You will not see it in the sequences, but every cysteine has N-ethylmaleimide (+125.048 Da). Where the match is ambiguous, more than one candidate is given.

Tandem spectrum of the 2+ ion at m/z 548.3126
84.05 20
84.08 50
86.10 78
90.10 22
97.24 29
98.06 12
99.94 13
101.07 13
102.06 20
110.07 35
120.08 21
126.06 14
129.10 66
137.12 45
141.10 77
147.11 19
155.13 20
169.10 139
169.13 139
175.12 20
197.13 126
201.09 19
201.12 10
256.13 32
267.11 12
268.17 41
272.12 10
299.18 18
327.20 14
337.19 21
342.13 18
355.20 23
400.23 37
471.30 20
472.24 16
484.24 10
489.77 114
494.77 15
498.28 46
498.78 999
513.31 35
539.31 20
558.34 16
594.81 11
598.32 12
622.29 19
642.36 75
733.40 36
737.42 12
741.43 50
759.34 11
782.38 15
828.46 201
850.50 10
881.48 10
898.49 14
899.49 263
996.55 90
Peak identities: 155.13 = y1, 299.18 = y3, 400.23 = y4, 513.31 = y5, 642.36 = y6, 741.43 = y7, 828.46 = y8, 899.49 = y9, 996.55 = y10, 498.78 = y10^2+, 197.13 = b2, 268.17 = b3, 355.20 = b4, 137.12 = y1-H2O, 881.48 = y9-H2O, 489.77 = y10-H2O^2+, 337.19 = b4-H2O, 169.13 = a2, 327.20 = a4, 539.31 = precursor-H2O^2+, 141.10 = int(PA-CO), 169.10 = int(PA), 256.13 = int(PAS), 484.24 = int(PASVE), 84.05 = Imm-E-H2O, 86.10 = Imm-L/I, 102.06 = Imm-E
Top hit: VPASVEITGSK[+8.0142]
P(correct): 99%
Lower-ranked matches: none
Mods: a heavy SILAC label on K11
Chemical formula: C41[13C]6H82N10[15N]2O17
Precursor error: +4.0 ppm
Explained intensity: 81%
Bonds covered: 9 of 10
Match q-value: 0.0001
Protein match: protein-serine/threonine phosphatase (PpD3, Q9VH81)
Protein's organism: Drosophila melanogaster
Residues the ladder does not order: G9-S10

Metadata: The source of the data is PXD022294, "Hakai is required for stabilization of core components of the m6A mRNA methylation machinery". Derived from Drosophila melanogaster. Sample details: strain: S2R+; material: cells; silac mix: Hakai knockdown (heavy) vs lacZ control knockdown (light), forward. The protease used was trypsin. Note that the data were acquired on Q Exactive Plus with HCD fragmentation.